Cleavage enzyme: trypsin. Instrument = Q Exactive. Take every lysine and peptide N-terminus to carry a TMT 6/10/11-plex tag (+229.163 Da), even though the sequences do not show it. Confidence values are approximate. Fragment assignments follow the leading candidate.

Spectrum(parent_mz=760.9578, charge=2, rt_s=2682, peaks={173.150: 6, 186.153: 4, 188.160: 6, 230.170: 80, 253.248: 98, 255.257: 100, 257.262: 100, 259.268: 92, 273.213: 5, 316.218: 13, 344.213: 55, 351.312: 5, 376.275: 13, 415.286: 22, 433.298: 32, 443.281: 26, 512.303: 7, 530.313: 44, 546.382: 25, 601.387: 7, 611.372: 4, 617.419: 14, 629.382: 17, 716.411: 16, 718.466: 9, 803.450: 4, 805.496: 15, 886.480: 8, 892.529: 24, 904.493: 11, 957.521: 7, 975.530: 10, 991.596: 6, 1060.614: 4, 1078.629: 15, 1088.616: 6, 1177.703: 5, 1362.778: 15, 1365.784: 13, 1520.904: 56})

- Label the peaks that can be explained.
  376.28 y1 +K, 433.30 y2 +G, 546.38 y3 +L, 617.42 y4 +A, 718.47 y5 +T, 805.50 y6 +S, 892.53 y7 +S, 991.60 y8 +V, 1078.63 y9 +S, 1177.70 y10 +V, 344.21 b1 +N, 443.28 b2 +V, 530.31 b3 +S, 629.38 b4 +V, 716.41 b5 +S, 803.45 b6 +S, 904.49 b7 +T, 975.53 b8 +A, 1088.62 b9 +L, 1060.61 y9-H2O, 512.30 b3-H2O, 611.37 b4-H2O, 886.48 b7-H2O, 957.52 b8-H2O, 316.22 a1, 415.29 a2, 601.39 a4, 1520.90 parent, 230.17 intact tag

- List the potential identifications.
  NVSVSSTALGK
Confidence in the match: secure, 99%

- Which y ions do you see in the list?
  y1, y2, y3, y4, y5, y6, y7, y8, y9 and y10.

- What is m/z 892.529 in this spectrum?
  At m/z 892.529: y7, corresponding to the last 7 residues (SSTALGK), charge 1+.

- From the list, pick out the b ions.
  b1, b2, b3, b4, b5, b6, b7, b8 and b9.